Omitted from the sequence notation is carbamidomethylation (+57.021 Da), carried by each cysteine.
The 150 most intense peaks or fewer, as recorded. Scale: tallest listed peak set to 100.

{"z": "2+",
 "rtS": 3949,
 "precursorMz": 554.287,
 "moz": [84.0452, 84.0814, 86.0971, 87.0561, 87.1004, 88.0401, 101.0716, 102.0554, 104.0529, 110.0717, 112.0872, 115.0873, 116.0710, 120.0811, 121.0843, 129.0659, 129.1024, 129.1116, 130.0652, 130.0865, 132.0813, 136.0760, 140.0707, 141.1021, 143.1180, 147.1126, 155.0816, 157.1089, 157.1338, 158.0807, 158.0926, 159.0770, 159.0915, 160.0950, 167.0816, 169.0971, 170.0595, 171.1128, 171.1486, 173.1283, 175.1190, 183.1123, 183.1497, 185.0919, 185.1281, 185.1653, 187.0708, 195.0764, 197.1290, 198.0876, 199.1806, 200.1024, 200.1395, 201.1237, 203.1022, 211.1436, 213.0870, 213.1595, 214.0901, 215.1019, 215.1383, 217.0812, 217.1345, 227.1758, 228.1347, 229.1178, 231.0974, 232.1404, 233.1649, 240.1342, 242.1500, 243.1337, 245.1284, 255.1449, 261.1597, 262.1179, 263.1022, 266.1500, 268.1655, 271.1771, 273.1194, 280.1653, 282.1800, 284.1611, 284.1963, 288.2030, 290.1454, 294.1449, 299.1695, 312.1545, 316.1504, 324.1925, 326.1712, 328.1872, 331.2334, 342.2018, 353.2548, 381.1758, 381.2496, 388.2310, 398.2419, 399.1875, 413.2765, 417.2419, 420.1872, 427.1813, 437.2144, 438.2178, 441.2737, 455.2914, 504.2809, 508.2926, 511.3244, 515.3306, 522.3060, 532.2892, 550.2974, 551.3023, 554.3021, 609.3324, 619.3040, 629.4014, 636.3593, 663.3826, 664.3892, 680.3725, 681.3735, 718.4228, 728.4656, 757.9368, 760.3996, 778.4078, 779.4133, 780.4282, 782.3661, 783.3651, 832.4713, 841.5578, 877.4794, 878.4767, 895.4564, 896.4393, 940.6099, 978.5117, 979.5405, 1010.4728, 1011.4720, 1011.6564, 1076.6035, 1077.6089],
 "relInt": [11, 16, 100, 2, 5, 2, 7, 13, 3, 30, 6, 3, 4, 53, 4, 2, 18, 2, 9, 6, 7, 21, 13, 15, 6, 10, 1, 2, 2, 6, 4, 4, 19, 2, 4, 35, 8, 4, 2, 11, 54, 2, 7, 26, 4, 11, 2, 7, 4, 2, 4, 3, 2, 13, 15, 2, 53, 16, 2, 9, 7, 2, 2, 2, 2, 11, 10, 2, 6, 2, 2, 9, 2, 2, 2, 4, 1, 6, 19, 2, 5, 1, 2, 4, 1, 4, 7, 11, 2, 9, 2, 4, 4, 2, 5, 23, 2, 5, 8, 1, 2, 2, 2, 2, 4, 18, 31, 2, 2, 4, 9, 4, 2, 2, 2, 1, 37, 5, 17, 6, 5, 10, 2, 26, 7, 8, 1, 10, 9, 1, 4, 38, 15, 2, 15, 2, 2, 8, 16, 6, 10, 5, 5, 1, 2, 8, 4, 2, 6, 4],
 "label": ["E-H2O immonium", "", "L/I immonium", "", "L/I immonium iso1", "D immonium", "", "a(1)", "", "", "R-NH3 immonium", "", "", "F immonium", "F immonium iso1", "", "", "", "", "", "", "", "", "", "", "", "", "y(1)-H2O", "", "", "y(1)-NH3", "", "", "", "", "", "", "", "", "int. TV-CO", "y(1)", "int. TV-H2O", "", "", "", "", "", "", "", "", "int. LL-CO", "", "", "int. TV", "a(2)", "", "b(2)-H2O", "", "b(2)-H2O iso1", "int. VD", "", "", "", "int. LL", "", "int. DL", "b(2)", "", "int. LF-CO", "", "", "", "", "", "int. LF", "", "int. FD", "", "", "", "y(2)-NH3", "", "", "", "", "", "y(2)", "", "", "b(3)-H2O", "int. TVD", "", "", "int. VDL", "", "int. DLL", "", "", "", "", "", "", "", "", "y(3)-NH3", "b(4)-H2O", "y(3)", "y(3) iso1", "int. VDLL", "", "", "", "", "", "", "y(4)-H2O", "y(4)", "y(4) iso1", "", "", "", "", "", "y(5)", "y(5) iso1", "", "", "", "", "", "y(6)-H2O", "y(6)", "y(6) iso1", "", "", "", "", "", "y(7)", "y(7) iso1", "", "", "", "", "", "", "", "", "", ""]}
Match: ETVDLLFDR (confidence 0.99)
Modifications: none; Elemental formula: C49H78N12O17; Calculated mass: 1106.5608 Da; Matched intensity: 51%; Residues the ladder does not order: E1-T2
Looks chimeric with: WTASHPSIVASSLFR [z=3] - y(4) 522.3060, y(5) 609.3324, y(6) 680.3725, y(10) 1076.6035

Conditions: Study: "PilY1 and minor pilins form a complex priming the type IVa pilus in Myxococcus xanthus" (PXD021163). The sample comes from Myxococcus xanthus DK 1622. Sample details: strain: DK1622 derivative. The peptides result from digestion with trypsin. The instrument was Q Exactive.